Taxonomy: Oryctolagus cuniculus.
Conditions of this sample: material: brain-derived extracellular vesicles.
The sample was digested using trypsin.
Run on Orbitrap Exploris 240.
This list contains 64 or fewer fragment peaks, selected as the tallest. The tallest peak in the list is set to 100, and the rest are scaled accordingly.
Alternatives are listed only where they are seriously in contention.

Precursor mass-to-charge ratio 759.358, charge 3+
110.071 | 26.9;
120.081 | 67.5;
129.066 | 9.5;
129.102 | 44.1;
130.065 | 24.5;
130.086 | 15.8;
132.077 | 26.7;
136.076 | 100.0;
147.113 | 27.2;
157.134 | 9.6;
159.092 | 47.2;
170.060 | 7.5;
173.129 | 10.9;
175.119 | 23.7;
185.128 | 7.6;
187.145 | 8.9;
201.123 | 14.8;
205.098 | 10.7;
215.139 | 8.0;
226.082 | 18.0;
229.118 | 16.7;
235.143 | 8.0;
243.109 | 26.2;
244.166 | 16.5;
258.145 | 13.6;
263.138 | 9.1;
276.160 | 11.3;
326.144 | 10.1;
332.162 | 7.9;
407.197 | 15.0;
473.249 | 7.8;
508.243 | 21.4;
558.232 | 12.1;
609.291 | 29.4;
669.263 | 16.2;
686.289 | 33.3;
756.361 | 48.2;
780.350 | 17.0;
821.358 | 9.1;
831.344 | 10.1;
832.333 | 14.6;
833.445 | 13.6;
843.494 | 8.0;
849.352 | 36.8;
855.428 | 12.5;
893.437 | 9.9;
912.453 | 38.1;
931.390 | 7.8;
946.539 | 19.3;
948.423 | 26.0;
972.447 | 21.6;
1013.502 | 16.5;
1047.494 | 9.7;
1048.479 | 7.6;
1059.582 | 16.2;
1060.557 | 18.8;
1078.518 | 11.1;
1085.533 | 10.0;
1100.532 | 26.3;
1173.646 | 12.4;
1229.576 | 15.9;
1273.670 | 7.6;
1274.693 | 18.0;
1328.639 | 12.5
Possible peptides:
#1 WGDAGAQYVVESTGVFTTMEK | confident
Chemical formula: C101H150N24O34S
Neutral mass: 2275.052 Da
Order taken from the database: W1-A6
Fragment annotation:
120.081: F immonium
129.066: int(AG)
129.102: y_1-H2O
130.086: y_1-NH3
136.076: Y immonium
147.113: y_1
159.092: W immonium
201.123: int(VE-CO)
229.118: int(VE)
235.143: int(YV-CO)
258.145: y_2-H2O
263.138: int(YV)
276.160: y_2
407.197: y_3
508.243: y_4
558.232: b_6
609.291: y_5
669.263: b_7-NH3
686.289: b_7
756.361: y_6
821.358: a_8
831.344: b_8-H2O
832.333: b_8-NH3
849.352: b_8
855.428: y_7
912.453: y_8
931.390: b_9-NH3
948.423: b_9
1013.502: y_9
1047.494: b_10
1100.532: y_10
1229.576: y_11
1328.639: y_12
Probable co-eluting peptide: HLYTLDGGDIINALC(+57.02)FSPNR/3 at m/z 759.38, with y_1 175.119, y_4 473.249, y_6 780.350, y_7 893.437, b_9 972.447, y_9 1078.518, b_10 1085.533